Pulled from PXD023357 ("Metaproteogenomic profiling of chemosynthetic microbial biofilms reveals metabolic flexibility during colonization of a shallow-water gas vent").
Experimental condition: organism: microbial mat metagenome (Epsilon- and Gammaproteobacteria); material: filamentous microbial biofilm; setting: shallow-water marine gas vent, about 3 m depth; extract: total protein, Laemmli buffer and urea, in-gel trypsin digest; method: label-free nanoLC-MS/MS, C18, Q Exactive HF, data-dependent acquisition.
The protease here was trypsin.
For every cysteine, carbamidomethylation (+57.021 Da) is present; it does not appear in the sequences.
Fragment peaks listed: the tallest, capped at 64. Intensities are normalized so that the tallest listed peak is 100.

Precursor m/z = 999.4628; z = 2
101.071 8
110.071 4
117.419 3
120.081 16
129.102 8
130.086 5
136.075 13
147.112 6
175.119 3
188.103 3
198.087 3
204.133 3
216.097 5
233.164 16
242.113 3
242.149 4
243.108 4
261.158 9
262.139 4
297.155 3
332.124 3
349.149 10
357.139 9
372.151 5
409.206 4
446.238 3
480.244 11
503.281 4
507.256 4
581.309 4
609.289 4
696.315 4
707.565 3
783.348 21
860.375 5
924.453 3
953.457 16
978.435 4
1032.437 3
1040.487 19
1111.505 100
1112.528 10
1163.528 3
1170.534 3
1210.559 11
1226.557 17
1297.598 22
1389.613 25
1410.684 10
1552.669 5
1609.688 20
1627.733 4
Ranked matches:
- FLQGYYDASGISSEAFDK [99%]
Monoisotopic mass: 1996.9054 Da
Precursor mass error: +2.8 ppm
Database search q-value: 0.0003
Order taken from the database: F1-L2, G10-I11
Assignments: imm Q 101.071, imm F 120.081, y1-H2O 129.102, y1-NH3 130.086, imm Y 136.075, y1 147.112, int(ASG-H2O) 198.087, int(ASG) 216.097, a2 233.164, int(LQ) 242.149, b2 261.158, y2 262.139, int(QGY) 349.149, y3 409.206, b4 446.238, y4 480.244, y5 609.289, y6 696.315, y7 783.348, y16-H2O 2+ 860.375, y9 953.457, y10 1040.487, y11 1111.505, y12 1226.557, b13 1389.613, y14 1552.669, y15 1609.688